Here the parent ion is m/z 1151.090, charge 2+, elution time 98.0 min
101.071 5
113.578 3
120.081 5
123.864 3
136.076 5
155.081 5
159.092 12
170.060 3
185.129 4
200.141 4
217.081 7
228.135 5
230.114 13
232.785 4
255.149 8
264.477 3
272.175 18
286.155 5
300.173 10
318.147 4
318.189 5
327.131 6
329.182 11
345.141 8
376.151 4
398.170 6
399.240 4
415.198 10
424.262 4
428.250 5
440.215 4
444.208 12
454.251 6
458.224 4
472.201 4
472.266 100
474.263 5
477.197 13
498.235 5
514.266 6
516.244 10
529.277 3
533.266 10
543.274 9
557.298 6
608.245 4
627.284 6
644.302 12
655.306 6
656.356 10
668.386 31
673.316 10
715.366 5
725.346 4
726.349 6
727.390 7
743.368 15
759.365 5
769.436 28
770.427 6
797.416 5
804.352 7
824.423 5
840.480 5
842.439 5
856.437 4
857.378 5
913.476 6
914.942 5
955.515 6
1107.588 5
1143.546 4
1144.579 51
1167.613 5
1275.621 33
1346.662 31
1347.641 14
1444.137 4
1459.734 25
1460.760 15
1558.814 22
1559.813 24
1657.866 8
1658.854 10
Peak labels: 318.189: y2 +YK[+8.0142], 472.266: y4 +PG, 668.386: y6 +PV, 769.436: y7 +T, 1144.579: y10 +PYD, 1275.621: y11 +M, 1346.662: y12 +A, 1459.734: y13 +L, 1558.814: y14 +V, 1657.866: y15 +V, 300.173: b2 +WL, 415.198: b3 +D, 516.244: b4 +T, 644.302: b5 +Q, 743.368: b6 +V, 842.439: b7 +V, 955.515: b8 +L, 454.251: y4-H2O, 498.235: b4-H2O, 627.284: b5-NH3, 726.349: b6-NH3, 824.423: b7-H2O, 272.175: a2, 155.081: internal PG, 185.129: internal LA, 200.141: internal QV-CO, 217.081: internal DT, 228.135: internal QV, 230.114: internal TQ, 318.147: internal PGY, 327.131: internal DTQ-H2O, 329.182: internal TQV, 345.141: internal DTQ, 376.151: internal PYD, 428.250: internal TQVV, 444.208: internal DTQV, 458.224: internal LDTQ, 477.197: internal PYDT, 514.266: internal PVPGY, 673.316: internal PYDTPV, 101.071: imm(Q), 136.076: imm(Y), 159.092: imm(W), 1559.813: y14 13C
Ranking: {"WLDTQVVLAMPYDTPVPGYK[+8.0142]": "99%"}
Modifications: a heavy SILAC label on K20 | Calculated monoisotopic mass: 2300.1642 Da | Species: Homo sapiens | Measured neutral mass: 2300.165 Da | Stretches of unproven order: W1-L2, P11-D13, P15-V16, P17-G18, Y19-K20

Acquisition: This sample is of Homo sapiens origin. Sample details: strain: SNU-1; material: cells; health: stomach cancer; fraction: fraction 7. Digestion enzyme: trypsin. MS instrument: Q Exactive | fragmentation: HCD.